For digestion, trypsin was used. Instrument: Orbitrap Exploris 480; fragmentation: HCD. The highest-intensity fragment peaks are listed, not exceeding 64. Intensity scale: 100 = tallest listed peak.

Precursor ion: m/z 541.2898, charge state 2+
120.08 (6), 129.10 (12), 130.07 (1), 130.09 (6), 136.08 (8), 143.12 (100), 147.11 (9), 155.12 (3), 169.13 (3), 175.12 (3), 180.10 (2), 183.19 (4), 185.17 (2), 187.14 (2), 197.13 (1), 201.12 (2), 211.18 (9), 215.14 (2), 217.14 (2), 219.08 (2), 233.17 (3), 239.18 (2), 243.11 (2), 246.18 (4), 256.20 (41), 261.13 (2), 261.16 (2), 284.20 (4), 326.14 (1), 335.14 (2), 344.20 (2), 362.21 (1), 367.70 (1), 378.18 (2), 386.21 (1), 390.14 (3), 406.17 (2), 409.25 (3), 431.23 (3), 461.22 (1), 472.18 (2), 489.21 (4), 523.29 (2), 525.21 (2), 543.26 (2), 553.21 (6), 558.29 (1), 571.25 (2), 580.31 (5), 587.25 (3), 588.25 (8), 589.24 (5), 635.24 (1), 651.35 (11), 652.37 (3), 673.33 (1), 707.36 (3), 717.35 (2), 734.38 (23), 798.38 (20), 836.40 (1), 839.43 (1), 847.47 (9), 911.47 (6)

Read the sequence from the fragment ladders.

The neutral mass is 1080.565 Da for the 2+ precursor at m/z 541.2898.

y series, read from the C-terminus, starting from water plus a proton (19.018):
y1 147.11: +128.09 = K
y2 246.18: +99.07 = V
y3 409.25: +163.07 = Y
y4 523.29: +114.04 = N
y5 580.31: +57.02 = G
y6 651.35: +71.04 = A
y7 798.38: +147.03 = M(+15.99)
y8 911.47: +113.09 = L/I
What is left from the last y ion to MH+: 170.10 = L/I with the terminal +57.02

b ions read from the N-terminal end; the starting point is a proton (1.007):
b 284.20: +283.19 = residues not identified by this step
b 431.23: +147.03 = M(+15.99)
b 673.33: +242.10 = a gap that fits N + Q (order open)
b 836.40: +163.07 = Y
From the final b ion to the full peptide (MH+, water subtracted): 227.16 = a gap that fits K + V (order open)

matched_peptide = [Carbamidomethyl]-LIM[Oxidation]AGNYVK; calculated_mass = 1080.564 Da. The masses do not tell L from I, so that choice is not read from the ladders.

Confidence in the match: probable
Assignments: {"y1-H2O": 129.10, "y1-NH3": 130.09, "Y immonium": 136.08, "a1": 143.12, "y1": 147.11, "internal M[Oxidation]A": 219.08, "internal AGN": 243.11, "y2": 246.18, "a2": 256.20, "internal IM[Oxidation]": 261.13, "b2": 284.20, "internal GNY": 335.14, "internal M[Oxidation]AGN": 390.14, "internal AGNY": 406.17, "y3": 409.25, "b3": 431.23, "y4": 523.29, "y5": 580.31, "y6": 651.35, "b6": 673.33, "y7-CH4SO": 734.38, "y7": 798.38, "b7": 836.40, "y8-CH4SO": 847.47, "y8": 911.47}